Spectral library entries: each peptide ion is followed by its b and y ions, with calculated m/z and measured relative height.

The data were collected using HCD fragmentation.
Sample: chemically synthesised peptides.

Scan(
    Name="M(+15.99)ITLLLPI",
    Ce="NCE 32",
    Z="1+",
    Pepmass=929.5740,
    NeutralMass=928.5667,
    Mz=np.array([261.13,342.24,362.17,455.32,475.26,588.34]),
    RelativeIntensity=np.array([85,49,94,19,100,27]),
    assignment=["b2","y3","b3","y4","b4","b5"]
)

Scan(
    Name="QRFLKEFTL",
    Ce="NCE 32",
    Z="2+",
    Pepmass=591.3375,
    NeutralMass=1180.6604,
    Mz=np.array([132.10,233.15,285.17,337.21,380.22,401.73,432.24,475.27,525.79,527.31,545.32,637.36,673.41,802.46,897.51,949.53,1050.57]),
    RelativeIntensity=np.array([16,79,21,5,6,40,17,50,33,6,100,9,90,100,5,44,4]),
    assignment=["y1","y2","b2","b5++","y3","b6++","b3","b7++","b8++","y8++","b4","y5","b5","b6","y7","b7","b8"]
)

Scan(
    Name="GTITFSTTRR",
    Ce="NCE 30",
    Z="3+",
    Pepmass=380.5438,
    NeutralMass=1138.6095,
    Mz=np.array([159.08,175.12,267.16,310.68,384.21,432.27,434.74,491.28,533.32,620.35,767.42,868.46]),
    RelativeIntensity=np.array([8,17,2,7,27,1,100,49,3,7,2,2]),
    assignment=["b2","y1","y4++","y5++","y6++","y3","y7++","y8++","y4","y5","y6","y7"]
)

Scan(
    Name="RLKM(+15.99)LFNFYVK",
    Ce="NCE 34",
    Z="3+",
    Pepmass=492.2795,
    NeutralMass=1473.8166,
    Mz=np.array([147.11,246.18,270.19,273.17,329.71,398.29,403.24,409.24,460.26,533.80,545.32,556.31,615.33,658.41,664.86,670.36,805.48,817.42,919.52,930.51,1066.59,1229.65]),
    RelativeIntensity=np.array([100,49,20,14,18,87,8,37,19,23,23,43,9,12,3,79,8,62,8,18,8,4]),
    assignment=["y1","y2","b2","b4++","b5++","b3","b6++","y3","b7++","b8++","b4","y4","b9++","b5","b10++","y5","b6","y6","b7","y7","b8","b9"]
)

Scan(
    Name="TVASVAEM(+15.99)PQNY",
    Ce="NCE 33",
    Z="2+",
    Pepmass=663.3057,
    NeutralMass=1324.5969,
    Mz=np.array([182.08,201.12,272.16,296.12,359.19,424.18,521.24,658.34,668.27,805.38]),
    RelativeIntensity=np.array([36,100,18,16,13,8,72,7,10,7]),
    assignment=["y1","b2","b3","y2","b4","y3","y4","b7","y5","b8"]
)

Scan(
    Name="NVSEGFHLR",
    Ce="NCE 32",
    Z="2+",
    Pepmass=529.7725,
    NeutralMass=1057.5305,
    Mz=np.array([175.12,214.12,288.20,301.15,315.18,423.22,425.26,472.75,572.33,629.35,758.39,845.43,944.49]),
    RelativeIntensity=np.array([8,16,3,2,2,10,6,3,4,23,16,100,2]),
    assignment=["y1","b2","y2","b3","y5++","y7++","y3","y8++","y4","y5","y6","y7","y8"]
)

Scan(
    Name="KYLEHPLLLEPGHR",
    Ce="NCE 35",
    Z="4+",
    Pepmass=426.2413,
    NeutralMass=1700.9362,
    Mz=np.array([156.59,175.12,233.63,312.18,336.18,344.54,369.20,384.71,405.25,433.24,441.25,466.25,497.79,534.29,554.33,595.29,671.35,708.38,821.46,881.49,934.55,994.57,1031.60]),
    RelativeIntensity=np.array([5,32,51,15,4,1,53,8,1,8,35,100,24,3,3,7,20,6,3,4,1,4,1]),
    assignment=["y2++","y1","y4++","y2","b5++","y9+++","y3","b6++","b3","y11+++","b7++","y4","b8++","b4","b9++","y5","b5","y6","y7","b7","y8","b8","y9"]
)

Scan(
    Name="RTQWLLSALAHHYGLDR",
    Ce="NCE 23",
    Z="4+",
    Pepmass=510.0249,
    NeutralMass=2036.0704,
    Mz=np.array([175.12,286.65,343.19,361.19,386.21,399.73,413.88,443.25,449.22,451.57,460.25,484.74,489.27,541.28,572.29,576.80,620.32,623.31,676.86,685.38,733.40,760.37,798.46,897.43,956.53]),
    RelativeIntensity=np.array([3,12,18,1,10,4,12,4,3,12,2,10,2,15,44,21,100,3,81,43,7,5,7,2,1]),
    assignment=["y1","b4++","b5++","y9+++","b3","b6++","y11+++","b7++","y7++","y12+++","y4","y8++","y13+++","y9++","b4","y10++","y11++","y5","y12++","b5","y13++","y6","b6","y7","b8"]
)

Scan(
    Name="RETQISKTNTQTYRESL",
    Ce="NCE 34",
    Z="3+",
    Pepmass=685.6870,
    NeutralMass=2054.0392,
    Mz=np.array([132.10,219.13,286.15,358.19,387.20,472.76,504.28,515.26,529.78,580.31,628.34,667.34,715.37,768.39,843.47,896.45,997.49,1111.54,1212.59,1427.71]),
    RelativeIntensity=np.array([16,7,13,16,15,43,17,100,16,11,84,46,93,93,68,77,64,60,55,11]),
    assignment=["y1","y2","b2","b6++","b3","b8++","y4","b4","b9++","b10++","b5","y5","b6","y6","b7","y7","y8","y9","y10","y12"]
)